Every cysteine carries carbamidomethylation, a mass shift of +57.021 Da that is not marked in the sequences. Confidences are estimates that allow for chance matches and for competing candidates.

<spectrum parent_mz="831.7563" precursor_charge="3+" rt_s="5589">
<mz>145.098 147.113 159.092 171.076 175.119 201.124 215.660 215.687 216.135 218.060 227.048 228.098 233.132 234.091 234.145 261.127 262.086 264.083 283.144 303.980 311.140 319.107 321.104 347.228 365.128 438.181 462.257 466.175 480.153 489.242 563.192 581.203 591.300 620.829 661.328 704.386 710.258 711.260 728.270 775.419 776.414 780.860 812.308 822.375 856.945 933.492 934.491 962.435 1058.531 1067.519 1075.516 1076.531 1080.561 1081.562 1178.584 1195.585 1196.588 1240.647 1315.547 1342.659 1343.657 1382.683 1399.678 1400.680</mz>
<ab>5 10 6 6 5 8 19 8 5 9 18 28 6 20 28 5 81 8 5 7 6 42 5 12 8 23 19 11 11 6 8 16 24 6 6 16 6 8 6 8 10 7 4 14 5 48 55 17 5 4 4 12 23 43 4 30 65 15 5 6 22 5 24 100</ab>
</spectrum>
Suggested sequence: M[Oxidation]LDLYSQISSVPIGYNHPALMK [60%] or none of these [40%]
Marked peaks:
mz,ion
147.113,y1
233.132,a2
261.127,b2
489.242,b4
620.829,y11 2+
1067.519,b9
1240.647,y11
Likely also present: TCGFDFTGAIEDISK (2+, m/z 830.88): y2 234.145, b2 262.086, b3 319.107, y3 347.228, y4 462.257, b4 466.175, b5 581.203, y5 591.300, y6 704.386, b6 728.270, y7 775.419, y9 933.492, y10 1080.561, y11 1195.585, y12 1342.659, y13 1399.678

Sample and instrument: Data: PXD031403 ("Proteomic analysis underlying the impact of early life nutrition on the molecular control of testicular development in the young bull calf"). The sample derives from Bos taurus. Experimental condition: material: testes parenchyma. Proteins were proteolysed with trypsin. Acquisition: HCD on Q Exactive.